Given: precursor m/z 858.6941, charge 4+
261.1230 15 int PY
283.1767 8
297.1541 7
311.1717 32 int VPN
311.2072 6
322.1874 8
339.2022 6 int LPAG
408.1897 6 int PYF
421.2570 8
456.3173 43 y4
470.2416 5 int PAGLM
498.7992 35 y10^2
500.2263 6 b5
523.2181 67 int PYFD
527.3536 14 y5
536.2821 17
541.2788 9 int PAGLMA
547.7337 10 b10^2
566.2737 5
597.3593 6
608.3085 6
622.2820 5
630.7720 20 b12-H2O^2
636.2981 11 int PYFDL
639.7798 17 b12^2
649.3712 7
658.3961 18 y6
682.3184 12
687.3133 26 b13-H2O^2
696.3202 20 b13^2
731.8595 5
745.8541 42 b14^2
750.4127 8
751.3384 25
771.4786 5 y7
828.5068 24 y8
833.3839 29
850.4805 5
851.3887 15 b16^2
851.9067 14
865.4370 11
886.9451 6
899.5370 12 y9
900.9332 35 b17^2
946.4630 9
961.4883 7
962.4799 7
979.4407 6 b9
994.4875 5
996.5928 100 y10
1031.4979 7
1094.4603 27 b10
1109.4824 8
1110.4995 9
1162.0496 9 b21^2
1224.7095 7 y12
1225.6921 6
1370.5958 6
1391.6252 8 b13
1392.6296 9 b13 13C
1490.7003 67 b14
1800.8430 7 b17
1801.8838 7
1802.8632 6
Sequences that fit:
1) (-17.03)-QGPPHINHDDPSLVPNVPYFDLPAGLMAPLVK	secure, 99%
Formula: C159H239N39O44S
Calculated monoisotopic mass: 3430.7384 Da
Explained intensity: 73%
Bonds covered: 17 of 31
From protein: Calcium homeostasis endoplasmic reticulum protein (CHERP, Q8IWX8)
Position in protein: 629-660
Organism: Homo sapiens
Order not shown by the fragments: Q1-H5, I6-D9, P11-S12, P15-N16, P18-F20, P29-K32

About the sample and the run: Species of origin: Homo sapiens. Peptides were produced with trypsin as the protease. Precursors were fragmented using HCD.